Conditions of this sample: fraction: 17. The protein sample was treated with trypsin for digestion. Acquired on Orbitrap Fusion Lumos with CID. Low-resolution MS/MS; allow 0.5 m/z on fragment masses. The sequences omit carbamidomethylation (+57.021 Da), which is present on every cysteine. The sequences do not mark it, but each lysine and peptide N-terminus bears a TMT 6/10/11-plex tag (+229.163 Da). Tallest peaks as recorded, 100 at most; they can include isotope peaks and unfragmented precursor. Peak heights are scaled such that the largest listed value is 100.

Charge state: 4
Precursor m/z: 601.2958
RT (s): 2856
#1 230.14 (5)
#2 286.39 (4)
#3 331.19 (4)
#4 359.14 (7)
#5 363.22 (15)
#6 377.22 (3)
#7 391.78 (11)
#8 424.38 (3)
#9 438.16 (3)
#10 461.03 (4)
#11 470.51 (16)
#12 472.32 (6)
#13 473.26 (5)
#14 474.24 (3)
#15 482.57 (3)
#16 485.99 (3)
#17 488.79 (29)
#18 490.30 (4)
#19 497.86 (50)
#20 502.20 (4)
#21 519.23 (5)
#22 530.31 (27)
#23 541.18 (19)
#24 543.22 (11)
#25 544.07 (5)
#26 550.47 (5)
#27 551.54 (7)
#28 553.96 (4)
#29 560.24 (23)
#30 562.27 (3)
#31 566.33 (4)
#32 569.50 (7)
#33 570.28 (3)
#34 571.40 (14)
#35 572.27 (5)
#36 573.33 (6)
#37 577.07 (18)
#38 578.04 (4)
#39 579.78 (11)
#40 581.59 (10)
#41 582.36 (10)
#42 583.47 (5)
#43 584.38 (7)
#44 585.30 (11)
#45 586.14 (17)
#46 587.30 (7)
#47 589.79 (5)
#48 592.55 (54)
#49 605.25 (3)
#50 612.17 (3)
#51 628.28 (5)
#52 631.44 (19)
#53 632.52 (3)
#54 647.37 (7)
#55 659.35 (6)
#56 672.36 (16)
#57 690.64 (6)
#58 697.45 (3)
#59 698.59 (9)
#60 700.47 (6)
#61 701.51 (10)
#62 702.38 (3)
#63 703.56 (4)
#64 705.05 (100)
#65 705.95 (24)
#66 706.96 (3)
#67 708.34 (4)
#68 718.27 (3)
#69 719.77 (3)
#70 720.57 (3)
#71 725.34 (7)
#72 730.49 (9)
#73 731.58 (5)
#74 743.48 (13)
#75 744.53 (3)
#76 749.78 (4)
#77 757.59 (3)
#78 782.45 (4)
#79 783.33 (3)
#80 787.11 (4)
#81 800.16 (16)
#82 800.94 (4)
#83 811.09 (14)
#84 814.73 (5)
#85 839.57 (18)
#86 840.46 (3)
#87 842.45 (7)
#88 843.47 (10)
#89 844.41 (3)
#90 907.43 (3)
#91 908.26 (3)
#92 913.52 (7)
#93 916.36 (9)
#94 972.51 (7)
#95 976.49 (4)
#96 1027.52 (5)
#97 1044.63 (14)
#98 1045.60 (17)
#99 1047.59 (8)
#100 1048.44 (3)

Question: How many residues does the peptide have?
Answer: The peptide is 20 residues long.

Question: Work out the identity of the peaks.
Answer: 363.22 y7 2+; 391.78 y8 2+; 470.51 b10 3+; 488.79 y10-H2O 2+; 490.30 a2; 497.86 y10 2+; 541.18 b12 3+; 560.24 b13 3+; 571.40 y5 or y11 2+; 586.14 y17 3+; 592.55 b14 3+; 628.28 y6; 631.44 b9 2+; 647.37 b3; 705.05 b10 2+; 725.34 y7; 743.48 b19 3+; 782.45 y8; 811.09 b12 2+; 839.57 b13 2+; 916.36 b15 2+

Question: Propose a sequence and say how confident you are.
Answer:
#1 QCEAHLGHVFPDGPGPNGQR [99%]

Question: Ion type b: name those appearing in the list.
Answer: b3, b9, b10, b12, b13, b14, b15 and b19.

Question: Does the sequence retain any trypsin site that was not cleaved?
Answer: Zero missed sites.

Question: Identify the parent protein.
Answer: Methionine-R-sulfoxide reductase B2, mitochondrial (MSRB2, Q9Y3D2), residues 148 to 167.

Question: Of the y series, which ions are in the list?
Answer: y6, y7, y8, y10 and y17.